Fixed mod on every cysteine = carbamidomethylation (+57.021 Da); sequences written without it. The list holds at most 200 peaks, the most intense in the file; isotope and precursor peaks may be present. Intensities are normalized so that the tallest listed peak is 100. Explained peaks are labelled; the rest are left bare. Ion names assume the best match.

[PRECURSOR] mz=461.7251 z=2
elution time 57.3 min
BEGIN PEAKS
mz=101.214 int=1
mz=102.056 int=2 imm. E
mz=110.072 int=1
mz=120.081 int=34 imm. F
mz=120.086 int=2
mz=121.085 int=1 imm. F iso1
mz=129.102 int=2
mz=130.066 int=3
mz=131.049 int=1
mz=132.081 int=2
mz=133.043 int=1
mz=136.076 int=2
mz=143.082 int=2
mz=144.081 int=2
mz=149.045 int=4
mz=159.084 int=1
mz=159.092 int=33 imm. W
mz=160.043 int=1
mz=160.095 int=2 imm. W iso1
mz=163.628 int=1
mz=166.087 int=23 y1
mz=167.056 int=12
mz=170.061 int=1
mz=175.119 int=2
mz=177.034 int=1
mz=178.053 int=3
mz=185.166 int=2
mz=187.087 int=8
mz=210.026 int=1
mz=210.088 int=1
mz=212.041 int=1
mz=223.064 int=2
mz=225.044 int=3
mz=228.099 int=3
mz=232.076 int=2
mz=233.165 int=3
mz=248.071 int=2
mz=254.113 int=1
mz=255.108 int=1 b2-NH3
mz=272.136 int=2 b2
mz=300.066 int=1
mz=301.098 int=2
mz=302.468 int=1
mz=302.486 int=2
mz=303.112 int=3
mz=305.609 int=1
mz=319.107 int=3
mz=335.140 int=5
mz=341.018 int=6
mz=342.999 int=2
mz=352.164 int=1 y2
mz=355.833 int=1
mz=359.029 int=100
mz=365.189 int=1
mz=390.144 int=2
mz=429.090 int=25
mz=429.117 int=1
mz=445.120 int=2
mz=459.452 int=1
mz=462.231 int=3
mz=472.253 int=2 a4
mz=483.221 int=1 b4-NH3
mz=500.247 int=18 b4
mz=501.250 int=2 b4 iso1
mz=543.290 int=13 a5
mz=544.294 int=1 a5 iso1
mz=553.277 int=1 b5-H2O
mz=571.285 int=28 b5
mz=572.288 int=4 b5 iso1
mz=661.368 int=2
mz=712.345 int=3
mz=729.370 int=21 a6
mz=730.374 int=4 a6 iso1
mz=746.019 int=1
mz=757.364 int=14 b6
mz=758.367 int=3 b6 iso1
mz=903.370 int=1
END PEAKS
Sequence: RDVEAWF
Match probability: 0.85
PTMs: none
Molecular formula: C43H59N11O12
Monoisotopic mass: 921.4345 Da
Mass error: +1.3 ppm
Explained intensity: 46%
Backbone bonds with an ion: 4 of 6
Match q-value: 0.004

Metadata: The sample originates from Homo sapiens. Sample conditions: material: skin epidermis. The proteins were cleaved with trypsin. Peptides were fragmented with HCD and the spectra were recorded on Q Exactive.